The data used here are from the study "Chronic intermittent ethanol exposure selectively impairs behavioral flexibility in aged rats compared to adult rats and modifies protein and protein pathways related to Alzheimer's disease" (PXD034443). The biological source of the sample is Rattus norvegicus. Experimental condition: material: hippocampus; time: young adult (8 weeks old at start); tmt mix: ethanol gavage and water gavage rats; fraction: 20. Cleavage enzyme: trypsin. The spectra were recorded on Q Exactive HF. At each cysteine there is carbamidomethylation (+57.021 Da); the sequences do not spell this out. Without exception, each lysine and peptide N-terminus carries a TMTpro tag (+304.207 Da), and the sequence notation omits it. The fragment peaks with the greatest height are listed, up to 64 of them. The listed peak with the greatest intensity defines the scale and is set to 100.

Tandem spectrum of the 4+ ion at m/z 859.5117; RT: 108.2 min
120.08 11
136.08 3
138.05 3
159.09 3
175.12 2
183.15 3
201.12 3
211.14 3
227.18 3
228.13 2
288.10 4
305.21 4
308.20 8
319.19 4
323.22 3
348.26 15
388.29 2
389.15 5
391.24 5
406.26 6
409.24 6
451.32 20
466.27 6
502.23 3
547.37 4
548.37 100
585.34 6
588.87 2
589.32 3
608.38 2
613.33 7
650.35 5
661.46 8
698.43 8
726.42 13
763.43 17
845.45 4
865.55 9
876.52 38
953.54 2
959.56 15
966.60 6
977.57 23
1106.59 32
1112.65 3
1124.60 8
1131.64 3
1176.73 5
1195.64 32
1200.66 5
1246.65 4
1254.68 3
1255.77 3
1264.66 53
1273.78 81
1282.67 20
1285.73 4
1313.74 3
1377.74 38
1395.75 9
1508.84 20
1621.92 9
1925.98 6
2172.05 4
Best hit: TPM[Oxidation]ILTM[Oxidation]ASIILLSLGGLPPLTGFLPK
Conf.: near certain, 99%
Calculated monoisotopic mass: 3434.0193 Da; Precursor error: -0.5 ppm; Intensity explained: 84%; Bond coverage: 18 of 26; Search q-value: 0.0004; Neutral mass: 3434.018 Da; Order taken from the database: P2-M3, L13-L18, P20-L21, G23-F24
Peak annotations: immonium F = 120.08, int. LP-CO = 183.15, int. SI = 201.12, int. LP = 211.14, int. IL = 227.18, int. LGG = 228.13, cleaved tag = 305.21, int. LPP = 308.20, b1 = 406.26, int. PPLT = 409.24, y1 = 451.32, int. PPLTG = 466.27, y2 = 548.37, y8++ = 588.87, int. PPLTGF = 613.33, b3 = 650.35, y3 = 661.46, b4 = 763.43, y5 = 865.55, b5 = 876.52, b6-H2O = 959.56, y6 = 966.60, b6 = 977.57, b7-H2O = 1106.59, b7 = 1124.60, b8-CH4SO = 1131.64, y8 = 1176.73, b8 = 1195.64, a9 = 1254.68, y9-H2O = 1255.77, b9-H2O = 1264.66, y9 = 1273.78, b9 = 1282.67, b10-H2O = 1377.74, b10 = 1395.75, b11 = 1508.84, b12 = 1621.92